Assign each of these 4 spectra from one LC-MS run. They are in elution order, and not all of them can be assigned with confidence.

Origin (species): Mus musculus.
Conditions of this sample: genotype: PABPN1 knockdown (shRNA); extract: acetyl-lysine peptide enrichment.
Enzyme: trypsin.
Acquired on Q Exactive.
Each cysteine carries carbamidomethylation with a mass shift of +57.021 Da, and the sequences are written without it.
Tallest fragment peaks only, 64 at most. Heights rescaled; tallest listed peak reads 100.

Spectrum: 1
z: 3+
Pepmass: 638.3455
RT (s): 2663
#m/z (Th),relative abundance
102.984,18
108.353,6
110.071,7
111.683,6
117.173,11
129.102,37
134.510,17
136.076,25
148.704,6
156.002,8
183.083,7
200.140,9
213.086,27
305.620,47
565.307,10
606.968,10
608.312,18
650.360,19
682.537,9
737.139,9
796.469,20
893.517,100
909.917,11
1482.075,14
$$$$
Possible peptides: unidentified
Precursor neutral mass: 1912.015 Da

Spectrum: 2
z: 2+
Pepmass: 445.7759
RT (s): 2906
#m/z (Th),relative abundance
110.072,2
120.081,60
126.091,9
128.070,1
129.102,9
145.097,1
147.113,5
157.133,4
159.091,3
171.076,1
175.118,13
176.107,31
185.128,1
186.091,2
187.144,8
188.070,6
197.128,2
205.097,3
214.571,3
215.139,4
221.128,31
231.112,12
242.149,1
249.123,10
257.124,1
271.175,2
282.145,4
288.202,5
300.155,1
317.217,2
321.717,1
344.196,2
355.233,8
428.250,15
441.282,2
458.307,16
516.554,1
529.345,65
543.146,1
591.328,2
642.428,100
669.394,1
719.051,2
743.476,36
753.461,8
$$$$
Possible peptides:
- FTLAK[+42.0106]IR (0.99)
Formula: C42H71N11O10; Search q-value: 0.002; Precursor neutral mass: 889.537 Da
What each peak is:
175.118  y1
288.202  y2
458.307  y3
529.345  y4
642.428  y5
321.717  y5²⁺
743.476  y6
249.123  b2
271.175  y2-NH3
441.282  y3-NH3
231.112  b2-H2O
344.196  b3-H2O
221.128  a2
157.133  internal LA-CO
185.128  internal LA
187.144  internal TL-CO
197.128  internal TL-H2O
215.139  internal TL
242.149  internal AK[+42.0106]
355.233  internal LAK[+42.0106]
120.081  Imm-F
126.091  Imm-K(ac)-NH3

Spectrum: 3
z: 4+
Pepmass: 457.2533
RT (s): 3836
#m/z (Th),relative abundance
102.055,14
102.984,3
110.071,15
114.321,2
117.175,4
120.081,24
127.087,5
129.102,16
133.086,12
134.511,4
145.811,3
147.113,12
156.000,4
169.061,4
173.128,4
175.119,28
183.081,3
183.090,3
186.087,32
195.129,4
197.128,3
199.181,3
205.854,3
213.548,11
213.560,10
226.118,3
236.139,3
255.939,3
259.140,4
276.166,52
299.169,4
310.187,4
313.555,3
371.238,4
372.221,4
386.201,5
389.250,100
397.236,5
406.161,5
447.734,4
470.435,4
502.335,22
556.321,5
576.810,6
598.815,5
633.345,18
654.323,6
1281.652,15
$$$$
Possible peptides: no reliable match
Precursor neutral mass: 1824.984 Da

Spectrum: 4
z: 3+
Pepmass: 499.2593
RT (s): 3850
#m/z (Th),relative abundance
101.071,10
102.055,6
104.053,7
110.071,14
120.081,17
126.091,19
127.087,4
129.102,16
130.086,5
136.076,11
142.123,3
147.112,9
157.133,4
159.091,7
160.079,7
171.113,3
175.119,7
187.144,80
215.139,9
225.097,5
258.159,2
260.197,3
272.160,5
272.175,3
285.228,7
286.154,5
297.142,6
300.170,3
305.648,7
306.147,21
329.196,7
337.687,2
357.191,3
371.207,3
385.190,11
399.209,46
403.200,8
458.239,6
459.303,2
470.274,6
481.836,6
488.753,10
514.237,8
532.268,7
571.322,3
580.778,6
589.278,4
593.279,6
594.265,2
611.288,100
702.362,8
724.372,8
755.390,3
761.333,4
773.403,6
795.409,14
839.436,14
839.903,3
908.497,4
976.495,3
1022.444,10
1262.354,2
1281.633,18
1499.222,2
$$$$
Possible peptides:
- TIFASHGNFFNIK (0.85)
Formula: C71H102N18O18; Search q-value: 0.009; Precursor neutral mass: 1494.756 Da
What each peak is:
147.112  y1
260.197  y2
839.436  y7
976.495  y8
488.753  y8²⁺
532.268  y9²⁺
1281.633  y11
215.139  b2
129.102  y1-H2O
130.086  y1-NH3
187.144  a2
110.071  Imm-H
120.081  Imm-F